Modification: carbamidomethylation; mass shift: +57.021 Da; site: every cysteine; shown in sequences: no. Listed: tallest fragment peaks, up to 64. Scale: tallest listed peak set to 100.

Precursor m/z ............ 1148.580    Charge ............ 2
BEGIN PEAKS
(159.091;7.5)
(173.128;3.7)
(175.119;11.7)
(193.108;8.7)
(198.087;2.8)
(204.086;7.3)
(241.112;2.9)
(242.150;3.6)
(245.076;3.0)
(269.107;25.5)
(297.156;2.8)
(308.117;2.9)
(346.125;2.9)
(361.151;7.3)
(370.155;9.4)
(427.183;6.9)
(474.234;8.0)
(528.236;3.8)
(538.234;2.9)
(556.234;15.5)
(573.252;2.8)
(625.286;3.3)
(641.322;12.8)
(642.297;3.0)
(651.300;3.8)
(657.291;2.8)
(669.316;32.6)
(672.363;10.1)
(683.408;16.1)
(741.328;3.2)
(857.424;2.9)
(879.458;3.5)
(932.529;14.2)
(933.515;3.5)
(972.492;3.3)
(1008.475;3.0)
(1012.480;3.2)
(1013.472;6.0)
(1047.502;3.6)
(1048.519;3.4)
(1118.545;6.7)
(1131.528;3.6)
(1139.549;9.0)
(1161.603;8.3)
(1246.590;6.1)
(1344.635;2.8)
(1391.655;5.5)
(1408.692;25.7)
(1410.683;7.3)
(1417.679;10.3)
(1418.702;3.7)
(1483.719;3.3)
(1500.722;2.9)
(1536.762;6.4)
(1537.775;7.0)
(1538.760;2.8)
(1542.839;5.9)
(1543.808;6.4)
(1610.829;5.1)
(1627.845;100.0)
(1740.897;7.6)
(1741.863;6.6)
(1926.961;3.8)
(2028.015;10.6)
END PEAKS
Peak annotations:
175.119,y_1
672.363,y_6
932.529,y_8
1417.679,y_13
1627.845,y_15
1740.897,y_16
269.107,b_2
370.155,b_3
556.234,b_4
669.316,b_5
879.458,b_7
1610.829,y_15-NH3
651.300,b_5-H2O
241.112,a_2
528.236,a_4
641.322,a_5
159.091,imm. W
Leading candidate: HMTWIPLGNQADLFPEGTIR, 0.90
PTMs: none; Elemental formula: C104H158N28O29S; Bond coverage: 8 of 19; Protein match: DNA-directed RNA polymerases I and III subunit RPAC1 (POLR1C, O15160); Protein positions: 172-191; Taxon: Homo sapiens; Neutral mass: 2295.145 Da

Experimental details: The sample under study is from Homo sapiens. Sample conditions: strain: OVISE; material: cultured cells; genotype: ARID1A mutant with tet-inducible wild-type ARID1A; treatment: doxycycline (ARID1A induction); dose: 1 µg/ml; time: 96 h; medium: RPMI 1640 with 10% fetal calf serum. Protease for the digest: trypsin. Fragmentation technique: HCD.